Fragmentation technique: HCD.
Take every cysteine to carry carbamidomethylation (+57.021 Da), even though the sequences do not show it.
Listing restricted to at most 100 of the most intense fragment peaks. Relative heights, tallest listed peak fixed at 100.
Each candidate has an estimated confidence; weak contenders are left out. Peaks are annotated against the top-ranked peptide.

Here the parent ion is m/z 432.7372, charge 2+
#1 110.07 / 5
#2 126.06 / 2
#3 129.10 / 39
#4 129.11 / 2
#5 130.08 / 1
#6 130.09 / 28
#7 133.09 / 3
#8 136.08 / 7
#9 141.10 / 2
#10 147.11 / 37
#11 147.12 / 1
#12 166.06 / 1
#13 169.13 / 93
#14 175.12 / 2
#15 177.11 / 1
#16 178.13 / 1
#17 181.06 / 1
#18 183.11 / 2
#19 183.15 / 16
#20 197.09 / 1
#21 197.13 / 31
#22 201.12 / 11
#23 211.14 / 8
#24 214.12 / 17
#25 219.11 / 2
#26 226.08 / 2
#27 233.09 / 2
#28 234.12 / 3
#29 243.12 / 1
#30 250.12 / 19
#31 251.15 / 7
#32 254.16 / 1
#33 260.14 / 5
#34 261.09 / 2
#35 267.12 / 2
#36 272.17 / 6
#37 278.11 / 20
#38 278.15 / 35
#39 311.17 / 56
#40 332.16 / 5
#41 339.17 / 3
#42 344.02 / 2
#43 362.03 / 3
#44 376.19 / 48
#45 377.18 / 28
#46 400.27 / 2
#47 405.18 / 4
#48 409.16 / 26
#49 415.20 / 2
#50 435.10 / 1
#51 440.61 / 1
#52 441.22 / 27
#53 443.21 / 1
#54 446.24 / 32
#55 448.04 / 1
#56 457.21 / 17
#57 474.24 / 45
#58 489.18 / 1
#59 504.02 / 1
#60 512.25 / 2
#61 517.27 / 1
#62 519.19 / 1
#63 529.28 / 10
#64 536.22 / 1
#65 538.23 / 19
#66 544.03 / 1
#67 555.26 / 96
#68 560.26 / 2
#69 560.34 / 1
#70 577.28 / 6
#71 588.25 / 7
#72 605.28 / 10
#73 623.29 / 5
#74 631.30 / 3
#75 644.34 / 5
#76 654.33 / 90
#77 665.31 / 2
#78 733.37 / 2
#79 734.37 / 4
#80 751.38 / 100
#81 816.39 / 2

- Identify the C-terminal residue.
  K = lysine.

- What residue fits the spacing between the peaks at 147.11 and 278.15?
  Between the peaks lies a gap of 131.04, matching methionine (M), for which the residue mass is 131.04.

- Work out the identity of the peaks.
  y6: 751.38
y4: 555.26
internal PV-CO: 169.13
y5: 654.33
internal PVN: 311.17
y6^2: 376.19
internal PVNY: 474.24
y1-H2O: 129.10
y1: 147.11
y2: 278.15
internal PV: 197.13
internal VNY: 377.18
y1-NH3: 130.09
y3: 441.22
internal NYM: 409.16
internal NY: 278.11
internal NY-CO: 250.12
y4-NH3: 538.23
internal VN: 214.12
a2: 183.15
internal PVNYM: 605.28
b2: 211.14
Imm-Y: 136.08
y2-H2O: 260.14

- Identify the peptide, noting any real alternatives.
  IPVNYMK
Probability: 99%

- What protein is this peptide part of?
  Beta-hexosaminidase subunit alpha (HEXA, P06865), residues 396 to 402.

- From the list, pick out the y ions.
  y1, y2, y3, y4, y5 and y6.